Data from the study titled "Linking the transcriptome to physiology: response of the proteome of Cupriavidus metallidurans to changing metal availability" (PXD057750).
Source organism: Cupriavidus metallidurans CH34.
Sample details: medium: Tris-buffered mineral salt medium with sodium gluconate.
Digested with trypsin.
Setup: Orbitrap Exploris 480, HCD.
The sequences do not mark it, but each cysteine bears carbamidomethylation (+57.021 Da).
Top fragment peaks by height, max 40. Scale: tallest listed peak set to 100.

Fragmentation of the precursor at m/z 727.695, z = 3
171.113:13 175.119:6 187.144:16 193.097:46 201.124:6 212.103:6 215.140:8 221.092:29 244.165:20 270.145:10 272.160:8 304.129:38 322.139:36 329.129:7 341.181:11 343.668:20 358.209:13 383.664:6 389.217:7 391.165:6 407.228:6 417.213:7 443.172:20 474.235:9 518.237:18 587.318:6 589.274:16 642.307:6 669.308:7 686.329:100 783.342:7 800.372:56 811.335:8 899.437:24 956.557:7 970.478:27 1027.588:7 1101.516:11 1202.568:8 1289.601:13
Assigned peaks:
| m/z | ion |
|---|---|
| 171.11 | int. IG |
| 187.14 | int. TI-CO |
| 193.10 | a2 |
| 201.12 | int. IS |
| 212.10 | int. NP |
| 215.14 | int. TI |
| 221.09 | b2 |
| 244.17 | y2 |
| 272.16 | int. TIG |
| 304.13 | b3-H2O |
| 322.14 | b3 |
| 329.13 | int. PAC |
| 341.18 | y3-NH3 |
| 343.67 | y6^2 |
| 358.21 | y3 |
| 391.17 | int. STMA |
| 417.21 | b4-H2O |
| 443.17 | int. NPAC |
| 474.24 | b5-H2O |
| 518.24 | y4 |
| 587.32 | b6-H2O |
| 589.27 | y5 |
| 669.31 | y6-NH3 |
| 686.33 | y6 |
| 783.34 | y7-NH3 |
| 800.37 | y7 |
| 899.44 | y8 |
| 970.48 | y9 |
| 1101.52 | y10 |
| 1202.57 | y11 |
| 1289.60 | y12 |
Possible peptides:
1. GYTIGISTVSTMAVNPACNPK (confidence 99%)
Mods: only the fixed ones
Chemical formula: C93H153N25O31S2
Source protein: Extra-cytoplasmic Solute Receptor protein (bug, Q1LR19)
Organism: Cupriavidus metallidurans
Termini: one end was not made by the enzyme